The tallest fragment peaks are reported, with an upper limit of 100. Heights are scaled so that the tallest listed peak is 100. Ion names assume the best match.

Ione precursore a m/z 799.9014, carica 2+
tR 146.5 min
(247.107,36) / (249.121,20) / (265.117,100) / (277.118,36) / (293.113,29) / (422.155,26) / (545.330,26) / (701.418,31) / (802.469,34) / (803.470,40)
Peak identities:
ion	m/z
y_5	545.330
y_7 +GV	701.418
y_8 +T	802.469
b_2 +EY	293.113
b_3 +E	422.155
a_2	265.117
internal EF-CO	249.121
internal EF	277.118
Candidate peptides: {"EYEFEVTGVTISPK": "90%"}
Calculated monoisotopic mass: 1597.7876 Da; Precursor error: +0.4 ppm; Explained intensity: 80%; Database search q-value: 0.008; Observed mass: 1597.788 Da; Stretches of unproven order: E1-Y2, F4-V6, G8-V9, T10-K14

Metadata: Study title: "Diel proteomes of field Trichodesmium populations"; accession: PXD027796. Sample details: organism: Trichodesmium; material: colonies of mixed morphology; setting: open ocean surface, subtropical Atlantic; extract: SDS protein extract, tryptic digest. Digest: trypsin. The measurements were made on Q Exactive HF.